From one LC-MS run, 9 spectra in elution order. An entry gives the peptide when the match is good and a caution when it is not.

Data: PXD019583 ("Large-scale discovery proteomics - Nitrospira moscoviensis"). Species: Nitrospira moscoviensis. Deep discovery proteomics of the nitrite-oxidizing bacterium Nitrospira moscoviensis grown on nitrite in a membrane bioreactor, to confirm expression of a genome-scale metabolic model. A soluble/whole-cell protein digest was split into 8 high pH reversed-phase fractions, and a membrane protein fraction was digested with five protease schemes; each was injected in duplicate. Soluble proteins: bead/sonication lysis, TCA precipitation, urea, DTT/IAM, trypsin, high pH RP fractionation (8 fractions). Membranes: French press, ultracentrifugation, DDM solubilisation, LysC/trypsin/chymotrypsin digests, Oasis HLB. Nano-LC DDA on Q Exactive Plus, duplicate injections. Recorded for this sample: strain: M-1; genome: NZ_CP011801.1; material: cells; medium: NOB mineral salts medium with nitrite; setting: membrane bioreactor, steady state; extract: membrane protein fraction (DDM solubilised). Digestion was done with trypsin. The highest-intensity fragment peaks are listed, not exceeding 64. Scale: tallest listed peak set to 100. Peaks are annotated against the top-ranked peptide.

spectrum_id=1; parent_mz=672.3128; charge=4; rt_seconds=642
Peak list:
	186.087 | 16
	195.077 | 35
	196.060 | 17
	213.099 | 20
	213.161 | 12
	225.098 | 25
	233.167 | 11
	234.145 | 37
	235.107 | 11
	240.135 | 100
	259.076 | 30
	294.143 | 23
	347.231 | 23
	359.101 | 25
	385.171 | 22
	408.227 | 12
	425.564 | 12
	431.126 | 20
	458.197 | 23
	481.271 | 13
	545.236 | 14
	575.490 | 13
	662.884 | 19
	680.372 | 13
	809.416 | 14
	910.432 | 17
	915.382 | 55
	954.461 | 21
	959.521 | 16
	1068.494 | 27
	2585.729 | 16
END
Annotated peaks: 213.099 y2, 458.197 y5, 545.236 y6, 915.382 y10, 186.087 b2
What it could be:
- NAPAAPAPATDQPKTDSHPSGESSSAGH isolated at M+1, 60%

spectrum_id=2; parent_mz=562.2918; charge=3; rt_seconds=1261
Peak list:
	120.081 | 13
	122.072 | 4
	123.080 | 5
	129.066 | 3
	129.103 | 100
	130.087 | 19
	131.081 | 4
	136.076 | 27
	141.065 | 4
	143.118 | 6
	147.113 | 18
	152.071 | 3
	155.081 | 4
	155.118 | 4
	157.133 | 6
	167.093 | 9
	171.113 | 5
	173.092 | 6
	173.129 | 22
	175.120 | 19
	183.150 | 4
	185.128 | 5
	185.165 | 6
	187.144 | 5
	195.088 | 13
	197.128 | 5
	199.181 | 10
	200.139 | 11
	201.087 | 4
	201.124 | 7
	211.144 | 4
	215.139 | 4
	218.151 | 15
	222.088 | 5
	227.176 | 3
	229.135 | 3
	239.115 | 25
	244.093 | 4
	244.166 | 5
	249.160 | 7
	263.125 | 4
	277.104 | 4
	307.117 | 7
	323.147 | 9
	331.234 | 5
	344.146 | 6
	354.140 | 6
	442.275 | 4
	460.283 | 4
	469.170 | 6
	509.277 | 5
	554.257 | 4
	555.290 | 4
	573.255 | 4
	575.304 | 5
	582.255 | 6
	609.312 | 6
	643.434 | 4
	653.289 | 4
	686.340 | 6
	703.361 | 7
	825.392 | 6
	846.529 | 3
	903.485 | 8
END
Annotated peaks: 147.113 y1, 218.151 y2, 331.234 y3, 460.283 y4, 575.304 y5, 703.361 y6, 903.485 y8, 239.115 b2, 354.140 b3, 469.170 b4, 582.255 b5, 653.289 b6, 555.290 b10 2+, 129.103 y1-H2O, 130.087 y1-NH3, 200.139 y2-H2O, 201.124 y2-NH3, 442.275 y4-H2O, 686.340 y6-NH3, 554.257 a5, 344.146 DDL internal
What it could be:
- THDDLAKSLQDEIAK isolated at M+1, 99%
Matched intensity: 49% | From protein: OmpA-like domain-containing protein (NITMOv2_2507, A0A0K2GD97) | Taxon: Nitrospira moscoviensis

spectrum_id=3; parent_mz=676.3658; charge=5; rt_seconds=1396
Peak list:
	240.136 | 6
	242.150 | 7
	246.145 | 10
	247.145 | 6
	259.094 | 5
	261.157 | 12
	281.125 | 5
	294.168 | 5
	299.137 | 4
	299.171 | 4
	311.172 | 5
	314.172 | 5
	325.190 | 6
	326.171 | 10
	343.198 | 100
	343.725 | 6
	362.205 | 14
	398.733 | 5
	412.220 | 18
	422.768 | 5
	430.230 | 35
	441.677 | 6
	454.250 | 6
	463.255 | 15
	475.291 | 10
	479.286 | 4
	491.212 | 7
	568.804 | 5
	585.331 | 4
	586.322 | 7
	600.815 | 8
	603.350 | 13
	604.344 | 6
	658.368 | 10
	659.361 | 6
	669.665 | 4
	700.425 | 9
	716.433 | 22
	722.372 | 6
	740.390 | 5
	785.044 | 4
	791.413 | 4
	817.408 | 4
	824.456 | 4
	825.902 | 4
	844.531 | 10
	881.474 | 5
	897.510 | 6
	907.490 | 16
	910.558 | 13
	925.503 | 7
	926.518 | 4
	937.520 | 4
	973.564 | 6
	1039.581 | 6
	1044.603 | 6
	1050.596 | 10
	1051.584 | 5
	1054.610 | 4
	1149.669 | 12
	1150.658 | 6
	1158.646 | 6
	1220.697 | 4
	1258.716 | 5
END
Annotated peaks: 261.157 y3, 362.205 y4, 475.291 y5, 603.350 y6, 716.433 y7, 844.531 y8, 422.768 y8 2+, 973.564 y9, 1044.603 y10, 1158.646 y11, 479.286 b4, 824.456 b7, 925.503 b8, 463.255 b8 2+, 568.804 b10 2+, 585.331 y6-H2O, 586.322 y6-NH3, 907.490 b8-H2O, 454.250 b8-H2O 2+, 897.510 a8, 311.172 PNV internal, 325.190 QLT-H2O internal, 343.198 QLT internal, 412.220 TPNV internal
What it could be:
- GKHRPTFTPNVDM[Oxidation]GDHVVIVNAEKIQLTGGK isolated at M+3, 85%
Matched intensity: 53% | From protein: Large ribosomal subunit protein uL13 (rplM, A0A0K2GC42) | Taxon: Nitrospira moscoviensis

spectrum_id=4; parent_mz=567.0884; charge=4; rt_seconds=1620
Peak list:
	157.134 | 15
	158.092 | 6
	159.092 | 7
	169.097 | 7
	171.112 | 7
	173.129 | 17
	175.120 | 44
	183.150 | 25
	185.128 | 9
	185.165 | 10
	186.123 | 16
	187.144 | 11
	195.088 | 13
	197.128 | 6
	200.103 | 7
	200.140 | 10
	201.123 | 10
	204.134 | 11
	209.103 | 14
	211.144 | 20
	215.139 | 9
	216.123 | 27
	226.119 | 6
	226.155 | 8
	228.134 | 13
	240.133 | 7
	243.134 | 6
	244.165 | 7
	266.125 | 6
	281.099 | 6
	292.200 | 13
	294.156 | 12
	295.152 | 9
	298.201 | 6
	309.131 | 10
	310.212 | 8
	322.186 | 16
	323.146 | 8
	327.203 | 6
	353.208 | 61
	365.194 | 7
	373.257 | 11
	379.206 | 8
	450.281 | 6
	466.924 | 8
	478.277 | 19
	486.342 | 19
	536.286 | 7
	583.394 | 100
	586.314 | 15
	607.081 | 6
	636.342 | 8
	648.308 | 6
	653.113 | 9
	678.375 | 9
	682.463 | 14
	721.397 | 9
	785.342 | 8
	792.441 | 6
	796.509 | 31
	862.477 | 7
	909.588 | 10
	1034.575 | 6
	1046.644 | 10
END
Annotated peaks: 175.120 y1, 373.257 y3, 486.342 y4, 583.394 y5, 292.200 y5 2+, 682.463 y6, 796.509 y7, 909.588 y8, 1046.644 y9, 185.128 b2, 322.186 b3, 379.206 b4, 478.277 b5, 862.477 b9, 678.375 b13 2+, 158.092 y1-NH3, 157.134 a2, 450.281 a5, 183.150 PL-CO internal, 195.088 HG internal, 197.128 VP internal, 200.140 AK internal, 209.103 AH internal, 211.144 PL internal, 215.139 IE-CO internal, 228.134 IN internal, 243.134 IE internal, 266.125 AHG internal, 294.156 HGV internal, 310.212 VPL internal, 327.203 INV internal, 365.194 HIN internal
What it could be:
- IAHGVIEAAKEVHINVPLVVR isolated at M+1, 99%
Matched intensity: 59% | From protein: Succinate--CoA ligase [ADP-forming] subunit beta (sucC, A0A0K2G945) | Taxon: Nitrospira moscoviensis

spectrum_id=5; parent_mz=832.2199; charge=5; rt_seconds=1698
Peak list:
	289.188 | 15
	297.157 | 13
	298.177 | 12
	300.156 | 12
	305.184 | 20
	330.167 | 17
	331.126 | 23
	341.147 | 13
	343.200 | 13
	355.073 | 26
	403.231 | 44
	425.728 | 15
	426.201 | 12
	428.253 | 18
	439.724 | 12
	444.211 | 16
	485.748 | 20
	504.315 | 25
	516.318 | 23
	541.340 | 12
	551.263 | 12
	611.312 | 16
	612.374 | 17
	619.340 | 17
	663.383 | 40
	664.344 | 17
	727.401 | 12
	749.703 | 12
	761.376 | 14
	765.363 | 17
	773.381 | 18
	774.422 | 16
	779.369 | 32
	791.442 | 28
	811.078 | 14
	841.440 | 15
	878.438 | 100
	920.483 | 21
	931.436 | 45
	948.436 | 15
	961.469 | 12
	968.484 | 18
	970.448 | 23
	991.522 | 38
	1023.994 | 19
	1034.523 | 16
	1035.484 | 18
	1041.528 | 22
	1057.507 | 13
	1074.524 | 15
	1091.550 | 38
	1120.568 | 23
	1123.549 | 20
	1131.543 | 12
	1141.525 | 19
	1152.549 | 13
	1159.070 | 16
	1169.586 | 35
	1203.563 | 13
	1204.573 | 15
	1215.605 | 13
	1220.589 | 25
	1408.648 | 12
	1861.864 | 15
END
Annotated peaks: 305.184 y3, 504.315 y5, 619.340 y6, 968.484 y9, 1131.543 y10, 1408.648 y13, 761.376 y14 2+, 1861.864 y17, 931.436 y17 2+, 1023.994 y19 2+, 1123.549 y21 2+, 1159.070 y22 2+, 1215.605 y23 2+, 428.253 b4, 541.340 b5, 612.374 b6, 727.401 b7, 841.440 b8, 485.748 b9 2+, 1041.528 b10, 1169.586 b11, 920.483 b17 2+, 991.522 b19 2+, 298.177 b6-NH3 2+, 1152.549 b11-NH3, 300.156 DLA internal, 330.167 SEL internal, 341.147 PQD internal, 444.211 QIN[Deamidated]S internal
What it could be:
- IAKDLADNEAQIN[Deamidated]SELLAAQGKPQDIGGYYHPDDAKASK isolated at M+1, 70%
- IAKDLADNEAQINSELLAAQGKPQDIGGYYHPDDAKASK isolated at M+2, 20%
From protein: Isocitrate dehydrogenase [NADP] (idh, A0A0K2G8E9) | Taxon: Nitrospira moscoviensis

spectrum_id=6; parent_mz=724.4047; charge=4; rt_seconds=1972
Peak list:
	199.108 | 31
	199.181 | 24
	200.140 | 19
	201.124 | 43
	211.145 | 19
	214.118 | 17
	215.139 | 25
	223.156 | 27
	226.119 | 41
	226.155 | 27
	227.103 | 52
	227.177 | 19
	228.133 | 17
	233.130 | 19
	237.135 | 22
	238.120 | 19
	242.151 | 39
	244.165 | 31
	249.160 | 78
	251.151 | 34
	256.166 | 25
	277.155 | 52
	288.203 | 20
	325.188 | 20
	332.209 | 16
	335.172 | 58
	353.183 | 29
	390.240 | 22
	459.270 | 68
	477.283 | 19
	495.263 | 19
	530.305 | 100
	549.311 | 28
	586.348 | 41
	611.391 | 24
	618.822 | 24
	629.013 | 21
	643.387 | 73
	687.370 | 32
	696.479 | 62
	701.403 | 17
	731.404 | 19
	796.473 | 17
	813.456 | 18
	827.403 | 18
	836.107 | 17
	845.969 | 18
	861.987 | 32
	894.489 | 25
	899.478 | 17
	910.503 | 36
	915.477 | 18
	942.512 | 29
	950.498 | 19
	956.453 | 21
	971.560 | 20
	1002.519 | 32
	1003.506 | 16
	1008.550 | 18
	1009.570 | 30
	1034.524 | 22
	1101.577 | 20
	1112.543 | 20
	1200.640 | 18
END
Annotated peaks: 731.404 y12 2+, 942.512 y16 2+, 277.155 b2, 390.240 b3, 813.456 b8, 910.503 b9, 1009.570 b10, 249.160 a2
What it could be:
- YLLAPGPTPVPPEVLLAM[Oxidation]ARPMIHHR isolated at M+2, 30%
- YLLAPGPTPVPPEVLLAMARPM[Oxidation]IHHR isolated at M+2, 25%

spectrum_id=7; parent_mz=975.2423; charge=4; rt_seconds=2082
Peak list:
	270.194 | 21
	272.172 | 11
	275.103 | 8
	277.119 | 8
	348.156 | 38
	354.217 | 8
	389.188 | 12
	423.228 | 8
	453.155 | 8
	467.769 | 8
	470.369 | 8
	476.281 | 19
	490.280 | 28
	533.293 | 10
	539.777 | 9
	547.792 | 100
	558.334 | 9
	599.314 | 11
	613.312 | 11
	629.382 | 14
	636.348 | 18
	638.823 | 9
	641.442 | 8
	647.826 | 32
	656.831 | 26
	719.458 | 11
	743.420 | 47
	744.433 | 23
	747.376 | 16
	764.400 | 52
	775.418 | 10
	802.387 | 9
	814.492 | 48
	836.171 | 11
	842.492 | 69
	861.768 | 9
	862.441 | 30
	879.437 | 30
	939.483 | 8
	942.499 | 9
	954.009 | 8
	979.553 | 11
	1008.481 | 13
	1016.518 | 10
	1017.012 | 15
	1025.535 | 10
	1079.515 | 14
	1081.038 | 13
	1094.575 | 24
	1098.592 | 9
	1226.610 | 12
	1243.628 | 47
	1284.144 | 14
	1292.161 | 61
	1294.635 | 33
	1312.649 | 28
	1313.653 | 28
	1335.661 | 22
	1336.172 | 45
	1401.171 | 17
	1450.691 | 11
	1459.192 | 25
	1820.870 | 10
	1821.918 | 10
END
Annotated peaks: 636.348 y5, 764.400 y6, 879.437 y7, 1008.481 y8, 1079.515 y9, 1016.518 y18 2+, 1081.038 y19 2+, 1243.628 y22 2+, 1292.161 y23 2+, 861.768 y23 3+, 1335.661 y24 2+, 1401.171 y25 2+, 270.194 b2, 629.382 b5, 743.420 b6, 842.492 b7, 979.553 b8, 490.280 b8 2+, 1094.575 b9, 547.792 b9 2+, 613.312 b10 2+, 1312.649 b11, 656.831 b11 2+, 939.483 b25 3+, 747.376 y6-NH3, 1294.635 b11-H2O, 647.826 b11-H2O 2+, 814.492 a7, 423.228 PPID internal, 1017.012 y18 2+ M+1, 1313.653 b11 M+1, 1336.172 y24 2+ M+1
What it could be:
- LRPYVNVHDMSPPIDELRALAEQGNAEDQYQLGR isolated at M+3, 90%
Matched intensity: 70% | From protein: Beta-lactamase (NITMOv2_1479, A0A0K2GAC8) | Taxon: Nitrospira moscoviensis

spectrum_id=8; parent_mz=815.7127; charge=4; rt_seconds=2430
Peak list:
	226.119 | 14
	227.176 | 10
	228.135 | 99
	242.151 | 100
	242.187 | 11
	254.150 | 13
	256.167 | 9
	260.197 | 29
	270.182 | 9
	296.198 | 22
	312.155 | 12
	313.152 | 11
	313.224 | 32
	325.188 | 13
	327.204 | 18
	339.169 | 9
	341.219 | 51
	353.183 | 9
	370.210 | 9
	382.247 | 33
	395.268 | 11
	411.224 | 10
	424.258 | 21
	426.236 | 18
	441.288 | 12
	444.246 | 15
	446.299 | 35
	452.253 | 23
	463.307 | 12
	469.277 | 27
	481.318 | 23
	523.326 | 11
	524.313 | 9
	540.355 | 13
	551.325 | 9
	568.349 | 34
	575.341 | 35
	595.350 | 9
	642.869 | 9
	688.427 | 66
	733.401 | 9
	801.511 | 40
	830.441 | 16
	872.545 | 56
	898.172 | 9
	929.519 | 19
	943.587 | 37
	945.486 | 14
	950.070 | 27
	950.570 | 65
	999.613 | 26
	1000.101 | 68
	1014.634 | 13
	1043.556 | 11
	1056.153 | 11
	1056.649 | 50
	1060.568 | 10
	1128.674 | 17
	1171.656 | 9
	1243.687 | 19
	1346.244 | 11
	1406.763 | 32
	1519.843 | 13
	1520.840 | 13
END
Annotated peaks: 260.197 y2, 446.299 y4, 575.341 y5, 688.427 y6, 801.511 y7, 872.545 y8, 943.587 y9, 1128.674 y11, 1243.687 y12, 1406.763 y13, 1519.843 y14, 242.151 b3, 341.219 b4, 469.277 b5, 568.349 b6, 242.187 y2-H2O, 452.253 b5-NH3, 551.325 b6-NH3, 313.224 a4, 540.355 a6, 227.176 II internal, 228.135 VQ internal, 254.150 PVG internal, 256.167 AAI internal, 270.182 GIV internal, 296.198 VPV internal, 325.188 QVP internal, 327.204 VQV internal, 382.247 PVGK internal, 424.258 VQVP internal, 481.318 PVGKV internal, 1520.840 y14 M+1
What it could be:
- AGIVQVPVGKVSFDVNKLYDNAAAIIESVIK isolated at M+2, 85%
- AGIVQVPVGKVSFDVN[Deamidated]KLYDNAAAIIESVIK isolated at M+1, 10%
Matched intensity: 64% | From protein: Large ribosomal subunit protein uL1 (rplA, A0A0K2G9K8) | Taxon: Nitrospira moscoviensis

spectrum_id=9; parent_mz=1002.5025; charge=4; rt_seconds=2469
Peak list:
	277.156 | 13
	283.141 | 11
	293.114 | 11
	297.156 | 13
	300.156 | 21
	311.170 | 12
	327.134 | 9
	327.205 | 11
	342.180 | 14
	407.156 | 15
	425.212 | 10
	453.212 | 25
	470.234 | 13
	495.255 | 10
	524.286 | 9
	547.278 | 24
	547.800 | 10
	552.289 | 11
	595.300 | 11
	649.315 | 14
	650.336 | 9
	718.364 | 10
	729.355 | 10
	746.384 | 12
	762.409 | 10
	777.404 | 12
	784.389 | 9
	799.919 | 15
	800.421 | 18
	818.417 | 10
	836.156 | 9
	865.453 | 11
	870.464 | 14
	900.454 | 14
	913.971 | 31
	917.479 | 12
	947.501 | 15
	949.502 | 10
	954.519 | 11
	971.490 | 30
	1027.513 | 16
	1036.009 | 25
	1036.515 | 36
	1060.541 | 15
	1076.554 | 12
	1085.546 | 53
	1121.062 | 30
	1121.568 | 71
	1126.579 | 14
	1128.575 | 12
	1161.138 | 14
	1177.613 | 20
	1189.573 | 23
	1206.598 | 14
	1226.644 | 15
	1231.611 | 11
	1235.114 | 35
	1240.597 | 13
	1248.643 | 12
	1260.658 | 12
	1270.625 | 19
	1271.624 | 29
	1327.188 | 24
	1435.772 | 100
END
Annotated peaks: 799.919 y14 2+, 913.971 y16 2+, 971.490 y17 2+, 1036.009 y18 2+, 1085.546 y19 2+, 1121.062 y20 2+, 1177.613 y21 2+, 1235.114 y22 2+, 1270.625 y23 2+, 1327.188 y24 2+, 277.156 b2, 649.315 b5, 746.384 b6, 1060.541 b9, 1189.573 b10, 595.300 b10 2+, 949.502 y8-NH3, 1076.554 y10-H2O, 1206.598 y11-NH3, 1027.513 y18-NH3 2+, 729.355 b6-NH3, 300.156 LAD internal, 407.156 NEY internal, 800.421 y14 2+ M+1, 1036.515 y18 2+ M+1, 1121.568 y20 2+ M+1
What it could be:
- YLKDEPSLNEYLADLAVEDVEVYLEGAQSYVTGRR isolated at M+2, 90%
Matched intensity: 51% | From protein: DNA gyrase subunit B (gyrB, A0A0K2G792) | Taxon: Nitrospira moscoviensis